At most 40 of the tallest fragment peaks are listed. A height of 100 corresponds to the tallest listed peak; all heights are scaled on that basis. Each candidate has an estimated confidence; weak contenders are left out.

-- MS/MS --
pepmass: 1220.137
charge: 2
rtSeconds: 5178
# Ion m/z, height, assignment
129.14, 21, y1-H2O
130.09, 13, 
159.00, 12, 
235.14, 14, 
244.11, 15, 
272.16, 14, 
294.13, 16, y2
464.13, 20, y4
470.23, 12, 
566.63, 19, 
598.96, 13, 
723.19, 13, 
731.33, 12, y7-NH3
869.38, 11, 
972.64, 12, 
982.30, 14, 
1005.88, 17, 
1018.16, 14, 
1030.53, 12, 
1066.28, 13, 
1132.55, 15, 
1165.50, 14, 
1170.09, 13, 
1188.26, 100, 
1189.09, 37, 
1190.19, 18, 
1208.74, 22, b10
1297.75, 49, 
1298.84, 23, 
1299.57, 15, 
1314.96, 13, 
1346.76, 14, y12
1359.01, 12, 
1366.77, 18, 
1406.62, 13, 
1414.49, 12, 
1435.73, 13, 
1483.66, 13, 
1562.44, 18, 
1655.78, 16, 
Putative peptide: YTNRGLQFLDLIQEGNIGLM[Oxidation]K
Probability correct: 90%
Intensity explained: 14%; Backbone bonds with an ion: 4 of 20; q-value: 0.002; Order taken from the database: Y1-L9, L11-I17, G18-L19, M20-K21

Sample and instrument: enzyme=trypsin. For these measurements the instrument was Orbitrap Fusion and fragmentation was done by HCD. Expect fragment mass errors of up to 0.5 m/z.